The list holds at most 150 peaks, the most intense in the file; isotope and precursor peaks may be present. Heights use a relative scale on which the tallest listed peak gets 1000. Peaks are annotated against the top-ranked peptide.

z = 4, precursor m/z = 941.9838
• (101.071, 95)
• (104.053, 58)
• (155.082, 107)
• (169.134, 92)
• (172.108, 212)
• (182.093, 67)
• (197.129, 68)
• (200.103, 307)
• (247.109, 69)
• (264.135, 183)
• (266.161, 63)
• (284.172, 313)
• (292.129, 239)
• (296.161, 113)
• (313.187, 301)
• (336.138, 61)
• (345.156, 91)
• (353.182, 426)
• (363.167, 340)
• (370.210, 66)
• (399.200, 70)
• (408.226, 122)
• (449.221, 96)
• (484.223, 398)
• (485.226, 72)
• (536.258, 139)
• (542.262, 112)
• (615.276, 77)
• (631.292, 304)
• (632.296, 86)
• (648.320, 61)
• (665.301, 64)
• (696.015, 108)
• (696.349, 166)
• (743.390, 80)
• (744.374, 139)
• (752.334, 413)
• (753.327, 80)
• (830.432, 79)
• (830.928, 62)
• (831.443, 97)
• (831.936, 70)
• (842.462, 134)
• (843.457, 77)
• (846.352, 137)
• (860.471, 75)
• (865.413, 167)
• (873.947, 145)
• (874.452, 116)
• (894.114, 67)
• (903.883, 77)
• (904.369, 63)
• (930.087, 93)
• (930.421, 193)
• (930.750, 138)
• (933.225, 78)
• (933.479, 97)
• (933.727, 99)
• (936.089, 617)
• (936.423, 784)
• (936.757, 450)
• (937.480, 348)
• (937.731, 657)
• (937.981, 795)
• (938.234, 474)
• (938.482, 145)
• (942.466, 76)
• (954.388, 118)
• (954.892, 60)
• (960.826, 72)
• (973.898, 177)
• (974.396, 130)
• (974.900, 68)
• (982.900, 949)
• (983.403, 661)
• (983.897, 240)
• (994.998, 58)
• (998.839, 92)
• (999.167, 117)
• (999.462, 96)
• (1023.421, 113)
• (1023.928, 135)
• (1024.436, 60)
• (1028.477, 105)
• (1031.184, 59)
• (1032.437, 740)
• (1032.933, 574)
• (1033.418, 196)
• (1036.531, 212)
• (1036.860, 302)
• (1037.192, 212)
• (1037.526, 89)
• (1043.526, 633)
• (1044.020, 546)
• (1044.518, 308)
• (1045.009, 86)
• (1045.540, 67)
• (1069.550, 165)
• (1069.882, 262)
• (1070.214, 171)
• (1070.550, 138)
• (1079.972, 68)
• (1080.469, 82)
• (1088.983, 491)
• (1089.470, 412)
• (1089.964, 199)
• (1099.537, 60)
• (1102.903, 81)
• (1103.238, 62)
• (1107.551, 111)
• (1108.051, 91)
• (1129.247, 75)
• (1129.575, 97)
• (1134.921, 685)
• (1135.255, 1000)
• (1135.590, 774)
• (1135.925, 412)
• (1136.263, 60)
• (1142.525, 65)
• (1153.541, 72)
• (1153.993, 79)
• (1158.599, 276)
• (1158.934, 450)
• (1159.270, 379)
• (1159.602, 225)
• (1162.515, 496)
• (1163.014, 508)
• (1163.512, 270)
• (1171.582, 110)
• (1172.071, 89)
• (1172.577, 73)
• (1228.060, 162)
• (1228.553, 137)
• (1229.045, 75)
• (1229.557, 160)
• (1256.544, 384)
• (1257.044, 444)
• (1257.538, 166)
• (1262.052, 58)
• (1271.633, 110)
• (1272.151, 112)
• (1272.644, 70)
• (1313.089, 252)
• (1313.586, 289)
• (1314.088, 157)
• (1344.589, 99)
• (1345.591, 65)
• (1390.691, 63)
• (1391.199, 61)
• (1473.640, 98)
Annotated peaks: y9 = 1045.540 | y16²⁺ = 830.432 | y17²⁺ +S = 873.947 | y18²⁺ +Q = 937.981 | y19²⁺ +N = 994.998 | y20²⁺ +P = 1043.526 | y20³⁺ = 696.015 | y21²⁺ +Q = 1107.551 | y22²⁺ +Q = 1171.582 | y24²⁺ +SL = 1271.633 | y26²⁺ +TH = 1390.691 | y28³⁺ +DV = 998.839 | y29³⁺ +L = 1036.531 | y30³⁺ +V = 1069.550 | y32³⁺ +PV = 1134.921 | y33³⁺ +A = 1158.599 | b2 +QY = 292.129 | b3 +A = 363.167 | y7-H2O²⁺ = 408.226 | b3-H2O = 345.156 | b5-NH3 = 542.262 | b15-H2O²⁺ = 831.443 | a1 = 101.071 | a2 = 264.135 | p-H2O⁴⁺ = 937.480 | p-NH3⁴⁺ = 937.731 | M immonium = 104.053 | y20³⁺ 13C = 696.349 | y16²⁺ 13C = 830.928 | y17²⁺ 13C = 874.452 | y18²⁺ 13C = 938.482 | y28³⁺ 13C = 999.167 | y29³⁺ 13C = 1036.860 | y29³⁺ 13C2 = 1037.192 | y29³⁺ 13C3 = 1037.526 | y20²⁺ 13C = 1044.020 | y20²⁺ 13C2 = 1044.518 | y30³⁺ 13C = 1069.882 | y30³⁺ 13C2 = 1070.214 | y30³⁺ 13C3 = 1070.550 | y21²⁺ 13C = 1108.051 | y32³⁺ 13C = 1135.255 | y32³⁺ 13C2 = 1135.590 | y32³⁺ 13C3 = 1135.925 | y33³⁺ 13C = 1158.934 | y33³⁺ 13C2 = 1159.270 | y33³⁺ 13C3 = 1159.602 | y26²⁺ 13C = 1391.199
Interpretation: QYAPVVLDVTHSLQQPNQSSGVTGGRPDMIETIAR
Estimated confidence: highly likely, 90%
Formula: C161H262N48O54S; Calculated monoisotopic mass: 3763.8952 Da; Precursor mass error: +2.9 ppm; Share of listed intensity explained: 39%; Bond coverage: 15 of 34; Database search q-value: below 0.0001; Order not shown by the fragments: Q1-Y2, P4-V5, D8-V9, T10-H11, S12-L13, S20-R26, P27-R35
Apparently also in the isolation window: QALGMFLVGTDSMEDSNYISEHDHK [z=3] - b2 = 200.103 | y2 = 284.172 | b3 = 313.187 | b4 = 370.210 | y3 = 399.200 | y4 = 536.258 | b6 = 648.320 | y5 = 665.301 | y6 = 752.334 | b8 = 860.471 | y7 = 865.413 | y8 = 1028.477 | y9 = 1142.525 | y10 = 1229.557 | y11 = 1344.589

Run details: Organisms in this study: Cellulophaga lytica and Pseudosulfitobacter pseudonitzschiae. Conditions of this sample: material: cells from agar colonies; medium: RMAR agar (1.2% agar). The digesting enzyme was trypsin. Spectra were recorded on Orbitrap Exploris 480 using HCD fragmentation.